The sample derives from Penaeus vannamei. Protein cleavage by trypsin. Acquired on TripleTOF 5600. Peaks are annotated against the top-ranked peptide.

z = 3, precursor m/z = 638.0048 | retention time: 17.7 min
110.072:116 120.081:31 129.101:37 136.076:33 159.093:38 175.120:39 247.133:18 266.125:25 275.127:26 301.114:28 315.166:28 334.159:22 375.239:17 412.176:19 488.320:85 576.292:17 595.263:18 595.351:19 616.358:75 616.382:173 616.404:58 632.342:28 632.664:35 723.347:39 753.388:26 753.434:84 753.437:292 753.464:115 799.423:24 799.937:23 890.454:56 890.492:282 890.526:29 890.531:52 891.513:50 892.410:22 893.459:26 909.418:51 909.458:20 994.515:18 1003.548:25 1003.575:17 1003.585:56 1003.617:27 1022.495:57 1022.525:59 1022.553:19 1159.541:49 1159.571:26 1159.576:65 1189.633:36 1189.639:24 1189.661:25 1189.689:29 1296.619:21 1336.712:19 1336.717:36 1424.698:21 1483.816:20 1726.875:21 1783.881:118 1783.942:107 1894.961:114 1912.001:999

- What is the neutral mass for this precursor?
  That works out to 1910.993 Da: (m/z − 1.00728) × 3.

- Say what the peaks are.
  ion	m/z
y_1 +R	175.120
y_3 +TV	375.239
y_4 +L	488.320
y_5 +Q	616.382
y_6 +H	753.437
y_7 +H	890.492
y_8 +I	1003.575
y_9 +W	1189.661
y_10 +F	1336.717
y_11 +F	1483.816
y_12++ +N	799.423
y_13 +E	1726.875
y_14 +G	1783.881
b_3 +KGE	315.166
b_6 +NFF	723.347
b_7 +W	909.418
b_8 +I	1022.495
b_9 +H	1159.571
b_10 +H	1296.619
b_11 +Q	1424.698
b_4-NH3	412.176
b_7-NH3	892.410
a_8	994.515
precursor	1912.001
GEN internal	301.114
NFFW internal	595.263
H immonium	110.072
F immonium	120.081
W immonium	159.093

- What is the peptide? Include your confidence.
  KGENFFWIHHQLTVR
Confidence: secure
Could also be: nothing close

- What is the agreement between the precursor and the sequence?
  The m/z should be 638.0041 in theory, so the error is +1.1 ppm.

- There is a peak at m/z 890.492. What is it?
  Peak m/z 890.492 -> y_7: the last 7 residues (HHQLTVR), charge 1+.